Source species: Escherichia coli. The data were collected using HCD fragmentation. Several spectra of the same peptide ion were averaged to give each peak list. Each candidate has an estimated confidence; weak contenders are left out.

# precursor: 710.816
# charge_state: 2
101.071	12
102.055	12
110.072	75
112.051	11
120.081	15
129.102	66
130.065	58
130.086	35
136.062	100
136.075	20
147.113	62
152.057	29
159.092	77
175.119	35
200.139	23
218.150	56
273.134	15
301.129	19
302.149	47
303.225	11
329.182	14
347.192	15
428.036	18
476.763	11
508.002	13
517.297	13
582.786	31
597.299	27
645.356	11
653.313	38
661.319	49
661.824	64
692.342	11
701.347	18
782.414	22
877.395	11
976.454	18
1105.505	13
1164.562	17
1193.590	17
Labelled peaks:
y1 +K: 147.113
y2 +A: 218.150
y3 +E: 347.192
y5 +AV: 517.297
y6 +Q: 645.356
y7 +H: 782.414
y9²⁺ +GL: 476.763
y1-H2O: 129.102
y1-NH3: 130.086
y2-H2O: 200.139
y3-H2O: 329.182
b8-H3PO4: 877.395
b9-H3PO4: 976.454
b10-H3PO4: 1105.505
prec-H3PO4²⁺: 661.824
imm(Q): 101.071
imm(E): 102.055
imm(H): 110.072
imm(W): 159.092
Best hit: WS(ph)DGLHQAVEAK, probability 0.99
PTMs: phosphorylation on S2
Calculated monoisotopic mass: 1419.6184 Da
Matched intensity: 50%